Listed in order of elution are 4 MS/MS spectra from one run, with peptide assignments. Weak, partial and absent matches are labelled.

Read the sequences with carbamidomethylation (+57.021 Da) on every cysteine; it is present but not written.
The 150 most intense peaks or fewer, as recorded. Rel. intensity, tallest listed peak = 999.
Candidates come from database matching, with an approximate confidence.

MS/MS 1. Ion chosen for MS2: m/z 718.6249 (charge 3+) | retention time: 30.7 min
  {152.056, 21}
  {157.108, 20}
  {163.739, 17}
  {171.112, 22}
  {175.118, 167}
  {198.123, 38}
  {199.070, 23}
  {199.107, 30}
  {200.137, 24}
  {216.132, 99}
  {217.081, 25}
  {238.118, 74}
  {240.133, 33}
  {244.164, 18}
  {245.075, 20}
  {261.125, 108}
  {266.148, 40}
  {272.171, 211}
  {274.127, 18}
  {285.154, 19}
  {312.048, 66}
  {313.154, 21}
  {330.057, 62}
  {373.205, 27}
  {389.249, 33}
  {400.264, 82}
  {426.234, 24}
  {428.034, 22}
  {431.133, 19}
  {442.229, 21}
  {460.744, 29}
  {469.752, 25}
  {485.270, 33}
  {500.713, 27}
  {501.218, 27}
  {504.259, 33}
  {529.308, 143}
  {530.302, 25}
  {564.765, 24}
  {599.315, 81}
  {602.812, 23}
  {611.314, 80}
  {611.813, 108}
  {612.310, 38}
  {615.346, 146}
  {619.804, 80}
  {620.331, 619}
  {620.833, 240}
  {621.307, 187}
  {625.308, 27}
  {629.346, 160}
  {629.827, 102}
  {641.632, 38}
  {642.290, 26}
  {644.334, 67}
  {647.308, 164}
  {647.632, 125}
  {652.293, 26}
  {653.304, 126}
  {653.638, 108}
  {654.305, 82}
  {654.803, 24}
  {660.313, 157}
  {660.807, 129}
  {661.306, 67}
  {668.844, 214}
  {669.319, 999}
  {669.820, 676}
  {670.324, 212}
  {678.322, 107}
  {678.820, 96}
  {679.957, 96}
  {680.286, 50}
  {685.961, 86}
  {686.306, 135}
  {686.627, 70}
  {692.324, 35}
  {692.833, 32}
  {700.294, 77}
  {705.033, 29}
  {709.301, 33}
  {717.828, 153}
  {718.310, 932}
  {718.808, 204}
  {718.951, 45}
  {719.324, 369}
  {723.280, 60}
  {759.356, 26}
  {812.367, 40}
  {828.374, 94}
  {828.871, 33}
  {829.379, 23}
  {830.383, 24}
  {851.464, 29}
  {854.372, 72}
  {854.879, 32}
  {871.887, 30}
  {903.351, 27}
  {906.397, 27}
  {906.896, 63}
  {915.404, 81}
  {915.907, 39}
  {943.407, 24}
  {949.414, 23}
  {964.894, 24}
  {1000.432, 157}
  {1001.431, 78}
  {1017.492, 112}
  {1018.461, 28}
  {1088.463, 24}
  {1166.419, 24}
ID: KSS(+79.97)SISEEKGDS(+79.97)DDEKPR (0.40); else KSSS(+79.97)ISEEKGDS(+79.97)DDEKPR (0.35); else KSSSIS(+79.97)EEKGDS(+79.97)DDEKPR (0.15)
The fragments leave the site open.
Organism: Macaca mulatta
Peak labels (best match):
* 272.171 = y2
* 175.118 = y1
* 1000.432 = y9-H3PO4
* 529.308 = y4
* 216.132 = b2
* 685.961 = prec-H3PO4+++
* 400.264 = y3
* 1001.431 = y9-H3PO4 isotope
* 644.334 = y5
* 198.123 = b2-H2O
* 485.270 = b5-H3PO4
* 199.107 = b2-NH3
* 501.218 = y9-H3PO4++ isotope
* 500.713 = y9-H3PO4++
* 759.356 = y6
* 943.407 = y8-H3PO4
* 830.383 = b8-H3PO4
* 564.765 = y10-H3PO4++
* 157.108 = y1-H2O
* 285.154 = b3-H3PO4

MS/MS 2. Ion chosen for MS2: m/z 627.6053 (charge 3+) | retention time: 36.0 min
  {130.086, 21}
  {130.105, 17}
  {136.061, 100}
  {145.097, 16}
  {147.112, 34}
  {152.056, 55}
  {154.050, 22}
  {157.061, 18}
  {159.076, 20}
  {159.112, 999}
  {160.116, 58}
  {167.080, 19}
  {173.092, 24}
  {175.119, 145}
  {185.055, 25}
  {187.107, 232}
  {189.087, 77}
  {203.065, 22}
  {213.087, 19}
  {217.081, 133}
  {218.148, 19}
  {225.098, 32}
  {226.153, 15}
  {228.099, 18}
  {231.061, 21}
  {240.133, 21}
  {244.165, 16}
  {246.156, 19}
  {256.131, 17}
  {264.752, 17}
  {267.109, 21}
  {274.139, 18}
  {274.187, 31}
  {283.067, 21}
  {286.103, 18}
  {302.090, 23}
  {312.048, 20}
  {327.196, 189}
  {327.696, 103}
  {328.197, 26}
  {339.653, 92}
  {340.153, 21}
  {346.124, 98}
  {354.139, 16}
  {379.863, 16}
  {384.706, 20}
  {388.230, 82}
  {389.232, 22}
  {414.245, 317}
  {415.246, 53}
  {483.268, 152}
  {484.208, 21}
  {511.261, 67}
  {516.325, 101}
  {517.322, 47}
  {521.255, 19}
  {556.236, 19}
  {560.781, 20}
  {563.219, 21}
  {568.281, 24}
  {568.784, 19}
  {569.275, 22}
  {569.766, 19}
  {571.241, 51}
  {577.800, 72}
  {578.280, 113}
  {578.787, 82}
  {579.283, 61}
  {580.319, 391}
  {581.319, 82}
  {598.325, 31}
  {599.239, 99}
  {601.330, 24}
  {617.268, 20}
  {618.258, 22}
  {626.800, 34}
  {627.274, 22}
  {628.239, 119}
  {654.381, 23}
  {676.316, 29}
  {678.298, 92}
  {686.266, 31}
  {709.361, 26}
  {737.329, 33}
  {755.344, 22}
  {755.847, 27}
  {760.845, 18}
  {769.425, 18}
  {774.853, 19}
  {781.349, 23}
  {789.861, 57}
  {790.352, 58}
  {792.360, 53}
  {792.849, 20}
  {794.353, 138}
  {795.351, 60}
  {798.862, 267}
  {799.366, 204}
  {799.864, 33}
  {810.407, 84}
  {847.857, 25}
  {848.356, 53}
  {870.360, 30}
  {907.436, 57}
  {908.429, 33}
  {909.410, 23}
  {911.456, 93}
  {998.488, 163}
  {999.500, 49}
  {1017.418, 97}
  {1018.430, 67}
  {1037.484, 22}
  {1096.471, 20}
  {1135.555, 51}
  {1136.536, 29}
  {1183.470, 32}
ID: SVSSASEHSTTEPS(+79.97)PAAR (0.99)
Precursor error: -0.4 ppm | Bond coverage: 8 of 17 | Organism: Macaca mulatta
Peak labels:
* 159.112 = a2
* 580.319 = y6-H3PO4
* 414.245 = y4
* 798.862 = y16-H3PO4++
* 187.107 = b2
* 799.366 = y16-H3PO4++ isotope
* 998.488 = y10-H3PO4
* 483.268 = y5-H3PO4
* 175.119 = y1
* 217.081 = int(SE)
* 911.456 = y9-H3PO4
* 339.653 = y6++
* 678.298 = y6
* 810.407 = y8-H3PO4
* 581.319 = y6-H3PO4 isotope
* 189.087 = int(ST)
* 160.116 = a2 isotope
* 415.246 = y4 isotope
* 1135.555 = y11-H3PO4
* 999.500 = y10-H3PO4 isotope
* 799.864 = y16-H3PO4++ 2nd isotope
* 225.098 = int(HS)
* 676.316 = y13-H3PO4++
* 755.847 = y15-H3PO4++ isotope
* 709.361 = y7-H3PO4
* 847.857 = y16++
* 568.281 = y11-H3PO4++
* 755.344 = y15-H3PO4++
* 240.133 = int(PAA)
* 267.109 = int(EH)
* 340.153 = y6++ isotope
* 617.268 = y11++
* 1096.471 = y10
* 159.076 = int(SA)
* 246.156 = y2
* 568.784 = y11-H3PO4++ isotope
* 274.139 = b3
* 256.131 = b3-H2O
* 354.139 = int(SEH)

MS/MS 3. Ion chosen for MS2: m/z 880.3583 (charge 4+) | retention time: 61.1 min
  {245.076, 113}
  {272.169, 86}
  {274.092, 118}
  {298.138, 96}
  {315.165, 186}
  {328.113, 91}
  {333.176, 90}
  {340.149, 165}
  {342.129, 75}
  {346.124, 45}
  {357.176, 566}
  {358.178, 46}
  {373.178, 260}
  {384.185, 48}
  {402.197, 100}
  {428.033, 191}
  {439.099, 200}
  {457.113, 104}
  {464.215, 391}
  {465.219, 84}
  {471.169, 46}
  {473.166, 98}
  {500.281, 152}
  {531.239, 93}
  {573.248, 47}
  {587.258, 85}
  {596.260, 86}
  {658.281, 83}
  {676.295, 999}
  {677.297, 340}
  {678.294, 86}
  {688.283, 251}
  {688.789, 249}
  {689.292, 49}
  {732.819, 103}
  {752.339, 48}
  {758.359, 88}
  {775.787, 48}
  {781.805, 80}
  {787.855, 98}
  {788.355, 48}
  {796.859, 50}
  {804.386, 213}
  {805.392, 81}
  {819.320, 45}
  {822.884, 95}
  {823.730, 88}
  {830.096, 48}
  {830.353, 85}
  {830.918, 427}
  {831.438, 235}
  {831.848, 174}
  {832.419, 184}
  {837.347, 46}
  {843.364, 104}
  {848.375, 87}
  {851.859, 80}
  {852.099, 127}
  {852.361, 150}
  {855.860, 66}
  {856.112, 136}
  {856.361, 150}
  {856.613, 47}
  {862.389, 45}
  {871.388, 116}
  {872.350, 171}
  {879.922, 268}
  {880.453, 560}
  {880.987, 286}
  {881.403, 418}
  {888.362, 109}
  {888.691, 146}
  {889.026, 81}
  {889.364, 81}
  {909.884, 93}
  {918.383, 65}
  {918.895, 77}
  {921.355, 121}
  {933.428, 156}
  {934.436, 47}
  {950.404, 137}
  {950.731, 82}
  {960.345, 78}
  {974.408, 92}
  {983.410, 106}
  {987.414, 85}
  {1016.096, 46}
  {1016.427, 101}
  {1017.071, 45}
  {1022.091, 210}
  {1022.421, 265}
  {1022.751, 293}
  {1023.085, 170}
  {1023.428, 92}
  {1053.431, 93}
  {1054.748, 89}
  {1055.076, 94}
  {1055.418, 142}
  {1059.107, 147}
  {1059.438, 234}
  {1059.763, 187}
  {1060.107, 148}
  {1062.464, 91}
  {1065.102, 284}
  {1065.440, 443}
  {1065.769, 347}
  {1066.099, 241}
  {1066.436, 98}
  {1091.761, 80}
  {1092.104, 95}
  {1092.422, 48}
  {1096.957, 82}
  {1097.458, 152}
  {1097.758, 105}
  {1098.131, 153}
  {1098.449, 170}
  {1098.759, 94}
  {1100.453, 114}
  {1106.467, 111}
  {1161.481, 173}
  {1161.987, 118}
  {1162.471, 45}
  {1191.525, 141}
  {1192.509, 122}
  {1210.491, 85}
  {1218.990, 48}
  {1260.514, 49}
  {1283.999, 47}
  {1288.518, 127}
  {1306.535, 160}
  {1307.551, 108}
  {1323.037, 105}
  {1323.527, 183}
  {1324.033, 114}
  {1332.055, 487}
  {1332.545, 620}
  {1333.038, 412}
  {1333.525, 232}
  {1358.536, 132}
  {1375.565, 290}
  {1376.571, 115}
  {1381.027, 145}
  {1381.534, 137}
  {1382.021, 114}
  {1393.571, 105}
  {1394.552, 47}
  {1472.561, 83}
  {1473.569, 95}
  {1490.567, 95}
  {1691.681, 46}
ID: NLESEGKPEDEGSTEDEAKS(+79.97)DEEEKPDMEGK (0.95)
Precursor error: -1.3 ppm | Bond coverage: 12 of 30 | Organism: Macaca mulatta
Peak labels:
* 676.295 = y6
* 1332.545 = y24-H3PO4++ isotope
* 357.176 = b3
* 1332.055 = y24-H3PO4++
* 1333.038 = y24-H3PO4++ 2nd isotope
* 464.215 = y4
* 677.297 = y6 isotope
* 1375.565 = y12-H3PO4
* 688.283 = y12-H3PO4++
* 688.789 = y12-H3PO4++ isotope
* 804.386 = y7
* 315.165 = y3-H2O
* 1161.481 = y21-H3PO4++
* 340.149 = b3-NH3
* 1306.535 = y11
* 933.428 = y8
* 1097.458 = y20-H3PO4++ isotope
* 852.361 = y15-H3PO4++
* 856.361 = prec-H3PO4++++ 2nd isotope
* 1381.027 = y24++
* 1055.418 = y28+++ 2nd isotope
* 1191.525 = y10
* 1381.534 = y24++ isotope
* 856.112 = prec-H3PO4++++ isotope
* 1288.518 = y11-H2O
* 1161.987 = y21-H3PO4++ isotope
* 1376.571 = y12-H3PO4 isotope
* 245.076 = int(ED)
* 1097.758 = y29+++
* 402.197 = int(SEGK)
* 473.166 = int(PDME)
* 787.855 = y14-H3PO4++
* 1473.569 = y26++
* 1055.076 = y28+++ isotope
* 909.884 = y16-H3PO4++
* 974.408 = y17-H3PO4++
* 328.113 = int(ESE-H2O)
* 1062.464 = y9
* 333.176 = y3
* 1054.748 = y28+++
* 758.359 = b7
* 596.260 = y10++
* 587.258 = y10-H2O++
* 465.219 = y4 isotope
* 658.281 = y6-H2O
* 1096.957 = y20-H3PO4++
* 805.392 = y7 isotope
* 342.129 = int(PED)
* 855.860 = prec-H3PO4++++
* 689.292 = y12-H3PO4++ 2nd isotope
* 752.339 = y13-H3PO4++
* 1218.990 = y22-H3PO4++
* 788.355 = y14-H3PO4++ isotope
* 573.248 = b5
* 856.613 = prec-H3PO4++++ 3rd isotope
* 934.436 = y8 isotope
* 358.178 = b3 isotope
* 471.169 = int(PEDE)
* 346.124 = int(ESE)

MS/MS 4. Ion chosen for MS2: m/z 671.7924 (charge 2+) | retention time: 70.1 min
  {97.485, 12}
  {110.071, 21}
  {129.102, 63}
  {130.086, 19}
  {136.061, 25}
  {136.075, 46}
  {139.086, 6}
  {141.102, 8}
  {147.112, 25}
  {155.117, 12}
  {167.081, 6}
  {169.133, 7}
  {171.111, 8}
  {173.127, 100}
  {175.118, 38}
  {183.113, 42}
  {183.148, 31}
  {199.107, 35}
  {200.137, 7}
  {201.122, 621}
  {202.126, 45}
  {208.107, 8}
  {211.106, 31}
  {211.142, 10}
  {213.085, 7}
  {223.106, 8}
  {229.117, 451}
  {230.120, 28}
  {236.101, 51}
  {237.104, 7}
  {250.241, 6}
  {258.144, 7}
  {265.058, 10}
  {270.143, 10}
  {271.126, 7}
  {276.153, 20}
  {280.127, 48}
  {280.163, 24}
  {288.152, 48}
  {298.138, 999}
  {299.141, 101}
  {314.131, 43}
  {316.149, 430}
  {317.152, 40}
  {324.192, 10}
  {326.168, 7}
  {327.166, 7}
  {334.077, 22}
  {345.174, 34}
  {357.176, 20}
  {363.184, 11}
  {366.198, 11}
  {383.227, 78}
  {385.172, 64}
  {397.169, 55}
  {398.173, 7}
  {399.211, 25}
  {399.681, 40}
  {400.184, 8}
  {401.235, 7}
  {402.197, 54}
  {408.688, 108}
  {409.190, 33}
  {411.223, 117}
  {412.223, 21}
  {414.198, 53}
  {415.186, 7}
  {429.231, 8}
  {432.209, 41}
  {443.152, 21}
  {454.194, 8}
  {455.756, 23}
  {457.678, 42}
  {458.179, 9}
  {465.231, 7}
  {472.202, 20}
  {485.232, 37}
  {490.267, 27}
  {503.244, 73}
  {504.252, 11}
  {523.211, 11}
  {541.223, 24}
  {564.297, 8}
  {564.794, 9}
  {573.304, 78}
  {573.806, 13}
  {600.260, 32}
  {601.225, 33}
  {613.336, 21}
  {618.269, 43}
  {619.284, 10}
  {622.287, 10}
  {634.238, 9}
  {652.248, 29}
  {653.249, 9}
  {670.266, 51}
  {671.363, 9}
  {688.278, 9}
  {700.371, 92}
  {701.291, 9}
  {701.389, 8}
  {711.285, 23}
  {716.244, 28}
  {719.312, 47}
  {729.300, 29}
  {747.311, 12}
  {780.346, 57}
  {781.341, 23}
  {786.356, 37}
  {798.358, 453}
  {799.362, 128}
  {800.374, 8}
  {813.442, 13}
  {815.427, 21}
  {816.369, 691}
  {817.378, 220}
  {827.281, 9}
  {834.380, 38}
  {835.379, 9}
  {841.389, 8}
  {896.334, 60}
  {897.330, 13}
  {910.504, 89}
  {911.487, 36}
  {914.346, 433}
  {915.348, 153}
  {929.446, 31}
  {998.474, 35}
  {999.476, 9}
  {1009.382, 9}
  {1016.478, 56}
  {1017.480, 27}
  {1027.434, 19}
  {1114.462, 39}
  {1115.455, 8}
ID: DLSIPTDASS(+79.97)EK (0.65); else DLSIPTDAS(+79.97)SEK (0.35)
The fragments leave the site open.
Peak labels (best match):
* 298.138 = b3-H2O
* 816.369 = y8-H3PO4
* 201.122 = a2
* 229.117 = b2
* 914.346 = y8
* 316.149 = b3
* 817.378 = y8-H3PO4 isotope
* 915.348 = y8 isotope
* 411.223 = b4-H2O
* 408.688 = y8-H3PO4++
* 299.141 = b3-H2O isotope
* 503.244 = y5-H3PO4
* 385.172 = int(PTDA)
* 129.102 = y1-H2O
* 896.334 = y8-H2O
* 1016.478 = y10-H3PO4
* 288.152 = a3
* 719.312 = y7-H3PO4
* 202.126 = a2 isotope
* 314.131 = int(PTD)
* 618.269 = y6-H3PO4
* 457.678 = y8++
* 432.209 = y4-H3PO4
* 317.152 = b3 isotope
* 1114.462 = y10
* 199.107 = int(PT)
* 345.174 = y3-H3PO4
* 601.225 = y5
* 409.190 = y8-H3PO4++ isotope
* 211.106 = b2-H2O
* 929.446 = y9-H3PO4
* 183.148 = int(IP-CO)
* 230.120 = b2 isotope
* 716.244 = y6
* 1017.480 = y10-H3PO4 isotope
* 147.112 = y1
* 412.223 = b4-H2O isotope
* 443.152 = y3
* 276.153 = y2
* 472.202 = int(PTDAS)
* 1027.434 = y9
* 130.086 = y1-NH3
* 897.330 = y8-H2O isotope
* 211.142 = int(IP)
* 458.179 = y8++ isotope
* 171.111 = int(PT-CO)
* 429.231 = b4
* 465.231 = y9-H3PO4++
* 401.235 = a4
* 258.144 = y2-H2O

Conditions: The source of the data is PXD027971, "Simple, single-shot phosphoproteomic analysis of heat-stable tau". Species in the dataset: Macaca mulatta and Rattus norvegicus. Sample details: material: dorsolateral prefrontal cortex; time: 25.3 years of age; age group: aged; extract: heat-stable fraction, TiO2 phosphopeptide enrichment. Peptides were produced with trypsin as the protease. MS instrument: Q Exactive.